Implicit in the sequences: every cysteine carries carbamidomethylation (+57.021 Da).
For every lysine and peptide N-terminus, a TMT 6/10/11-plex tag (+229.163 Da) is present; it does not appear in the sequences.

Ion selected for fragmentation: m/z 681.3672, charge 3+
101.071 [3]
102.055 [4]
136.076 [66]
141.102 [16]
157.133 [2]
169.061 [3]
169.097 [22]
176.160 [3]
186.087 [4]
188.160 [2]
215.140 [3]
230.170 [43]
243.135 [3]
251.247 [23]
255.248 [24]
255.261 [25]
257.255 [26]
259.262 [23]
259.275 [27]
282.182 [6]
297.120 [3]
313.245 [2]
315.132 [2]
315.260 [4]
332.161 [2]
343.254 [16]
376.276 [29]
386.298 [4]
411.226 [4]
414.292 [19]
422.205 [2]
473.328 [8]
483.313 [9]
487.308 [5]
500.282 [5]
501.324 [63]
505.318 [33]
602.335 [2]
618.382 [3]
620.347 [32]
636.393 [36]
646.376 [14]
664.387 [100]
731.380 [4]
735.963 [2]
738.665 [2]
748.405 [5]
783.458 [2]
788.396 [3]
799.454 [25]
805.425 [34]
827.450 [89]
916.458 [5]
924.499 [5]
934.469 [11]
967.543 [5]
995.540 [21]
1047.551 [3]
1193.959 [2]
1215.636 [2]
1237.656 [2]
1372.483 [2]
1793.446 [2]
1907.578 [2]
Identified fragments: 101.071 [Q immonium], 102.055 [E immonium], 136.076 [Y immonium], 141.102 [PA-CO internal], 169.097 [PA internal], 186.087 [GQ internal], 215.140 [LE-CO internal], 230.170 [tag ion], 243.135 [LE internal], 282.182 [PAL internal], 297.120 [EGQ-H2O internal], 315.132 [EGQ internal], 315.260 [a1+], 332.161 [YPA internal], 343.254 [b1+], 376.276 [y1+], 386.298 [a2+], 411.226 [PALE internal], 414.292 [b2+], 473.328 [a3+], 483.313 [b3-H2O+], 487.308 [y2-H2O+], 501.324 [b3+], 505.318 [y2+], 602.335 [y3-H2O+], 620.347 [y3+], 636.393 [a4+], 646.376 [b4-H2O+], 664.387 [b4+], 731.380 [y4-NH3+], 748.405 [y4+], 788.396 [y5-NH3+], 799.454 [a5+], 805.425 [y5+], 827.450 [b5+], 916.458 [y6-H2O+], 924.499 [b6+], 934.469 [y6+], 967.543 [a7+], 995.540 [b7+], 1047.551 [y7+], 1215.636 [y9+], 1237.656 [b9+]
Leading candidate: LASYYPALEGQDEK
How sure: 99%
Mods: only the fixed ones
Molecular formula: C87[13C]8H146N18[15N]2O29
Theoretical neutral mass: 2041.0774 Da
Precursor error: +1.2 ppm
Intensity explained: 81%
Cleavages seen: 13 of 13
Observed mass: 2041.080 Da
Order not fixed by the main ion series: none

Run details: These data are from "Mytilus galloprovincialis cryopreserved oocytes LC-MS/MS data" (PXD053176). The origin of the sample is Mytilus galloprovincialis. Experimental condition: material: oocytes; multiplexed conditions: seawater control, DMSO 1.5 M, ethylene glycol 1.5 M, each cryoprotectant with flash freezing or monitored slow freezing; fraction: 4. Cleaved with trypsin. Recorded on LTQ Orbitrap Elite.